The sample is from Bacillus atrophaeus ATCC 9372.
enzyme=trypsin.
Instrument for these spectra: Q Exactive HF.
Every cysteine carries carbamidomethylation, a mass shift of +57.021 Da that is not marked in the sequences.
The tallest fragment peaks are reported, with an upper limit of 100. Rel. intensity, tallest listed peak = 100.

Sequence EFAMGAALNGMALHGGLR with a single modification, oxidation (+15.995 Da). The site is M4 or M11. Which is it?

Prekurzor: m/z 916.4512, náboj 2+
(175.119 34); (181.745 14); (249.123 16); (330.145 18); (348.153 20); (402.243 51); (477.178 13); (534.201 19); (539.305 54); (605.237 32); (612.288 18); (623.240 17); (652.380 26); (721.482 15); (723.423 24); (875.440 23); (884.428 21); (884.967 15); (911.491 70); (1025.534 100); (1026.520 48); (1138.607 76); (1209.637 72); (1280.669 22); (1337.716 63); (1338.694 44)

The site is M4, that is, EFAM[+15.9949]GAALNGMALHGGLR. M4 fits y10 at 1025.534, y11 at 1138.607 and y12 at 1209.637; the alternative, M11, fails to.

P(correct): 99%
Peak assignments: y1 175.119, y4 402.243, y5 539.305, y6 652.380, y7 723.423, y9 911.491, y10 1025.534, y11 1138.607, y12 1209.637, y13 1280.669, y14 1337.716, b3 348.153, b6 623.240, b3-H2O 330.145, b4-H2O 477.178, b5-H2O 534.201, b6-H2O 605.237, a2 249.123